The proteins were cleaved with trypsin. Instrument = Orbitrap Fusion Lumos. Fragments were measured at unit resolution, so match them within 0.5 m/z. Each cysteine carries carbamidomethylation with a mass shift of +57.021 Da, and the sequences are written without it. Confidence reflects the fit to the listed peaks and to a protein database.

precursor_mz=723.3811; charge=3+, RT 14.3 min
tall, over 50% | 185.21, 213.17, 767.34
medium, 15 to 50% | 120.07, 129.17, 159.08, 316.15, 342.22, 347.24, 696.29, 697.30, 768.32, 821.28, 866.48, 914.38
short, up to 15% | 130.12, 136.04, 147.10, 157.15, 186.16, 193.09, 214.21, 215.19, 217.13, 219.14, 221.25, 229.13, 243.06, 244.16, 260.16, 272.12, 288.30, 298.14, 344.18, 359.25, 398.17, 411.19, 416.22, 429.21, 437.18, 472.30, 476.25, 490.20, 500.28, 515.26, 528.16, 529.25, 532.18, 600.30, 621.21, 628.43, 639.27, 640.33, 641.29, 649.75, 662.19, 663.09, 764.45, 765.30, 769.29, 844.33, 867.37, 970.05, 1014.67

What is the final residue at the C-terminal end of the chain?
Lysine, i.e. K.

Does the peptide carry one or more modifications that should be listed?
The answer is no.

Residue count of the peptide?
Residues: 19.

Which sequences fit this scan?
VLEWIDDKGVFVAGYESLK
Est. probability: 0.99

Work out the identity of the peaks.
mz,ion
185.21,a2
213.17,b2
767.34,y7
696.29,y6
120.07,immonium F
768.32,y7 13C
129.17,y1-H2O
347.24,y3
342.22,b3
821.28,y15++
866.48,y8
914.38,y16++
159.08,immonium W
697.30,y6 13C
147.10,y1
764.45,y14++
260.16,y2
136.04,immonium Y
867.37,y8 13C
476.25,y4
649.75,y12++
639.27,y5
641.29,b5
528.16,b4

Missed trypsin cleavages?
1, C-terminal to K8.

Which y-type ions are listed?
y1, y2, y3, y4, y5, y6, y7, y8, y12, y14, y15 and y16.